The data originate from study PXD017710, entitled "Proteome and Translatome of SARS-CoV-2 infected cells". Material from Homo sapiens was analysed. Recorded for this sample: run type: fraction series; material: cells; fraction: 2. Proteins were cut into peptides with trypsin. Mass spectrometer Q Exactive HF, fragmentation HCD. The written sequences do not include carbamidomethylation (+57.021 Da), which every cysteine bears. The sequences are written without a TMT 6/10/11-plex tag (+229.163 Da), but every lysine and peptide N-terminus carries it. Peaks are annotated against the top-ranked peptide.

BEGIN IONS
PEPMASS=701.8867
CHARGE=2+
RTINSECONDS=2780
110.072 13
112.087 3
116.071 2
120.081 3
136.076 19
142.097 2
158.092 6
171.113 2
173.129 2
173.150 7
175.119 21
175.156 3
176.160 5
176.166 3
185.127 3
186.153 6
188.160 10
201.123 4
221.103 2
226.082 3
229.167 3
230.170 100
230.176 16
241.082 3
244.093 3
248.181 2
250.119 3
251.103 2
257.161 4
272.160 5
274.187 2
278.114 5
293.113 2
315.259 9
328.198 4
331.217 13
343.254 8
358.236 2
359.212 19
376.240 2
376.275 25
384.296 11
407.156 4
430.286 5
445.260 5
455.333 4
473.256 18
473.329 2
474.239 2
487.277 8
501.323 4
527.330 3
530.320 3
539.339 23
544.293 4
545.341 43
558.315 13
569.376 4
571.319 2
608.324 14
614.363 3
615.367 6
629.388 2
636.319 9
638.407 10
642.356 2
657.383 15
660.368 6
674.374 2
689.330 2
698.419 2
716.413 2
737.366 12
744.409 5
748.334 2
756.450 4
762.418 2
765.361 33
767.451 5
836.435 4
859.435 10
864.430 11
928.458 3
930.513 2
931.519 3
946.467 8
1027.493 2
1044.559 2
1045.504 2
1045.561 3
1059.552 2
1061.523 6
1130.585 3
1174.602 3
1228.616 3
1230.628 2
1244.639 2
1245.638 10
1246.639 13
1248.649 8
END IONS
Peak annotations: 376.275 = y1 +K | 539.339 = y2 +Y | 638.407 = y3 +V | 767.451 = y4 +E | 930.513 = y5 +Y | 1044.559 = y6 +N | 359.212 = b1 +E | 473.256 = b2 +N | 636.319 = b3 +Y | 765.361 = b4 +E | 864.430 = b5 +V | 1027.493 = b6 +Y | 748.334 = b4-NH3 | 331.217 = a1 | 445.260 = a2 | 608.324 = a3 | 737.366 = a4 | 836.435 = a5 | 407.156 = int. NYE | 136.076 = Y immonium | 230.170 = tag ion | 1045.561 = y6 13C
Call: ENYEVYK - 99%
Monoisotopic mass: 1401.7546 Da | Cleavages seen: 6 of 6 | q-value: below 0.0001 | Source protein: DnaJ homolog subfamily C member 25 (DNAJC25, Q9H1X3) | Residues: 317-323 | Protein's organism: Homo sapiens | Neutral mass: 1401.759 Da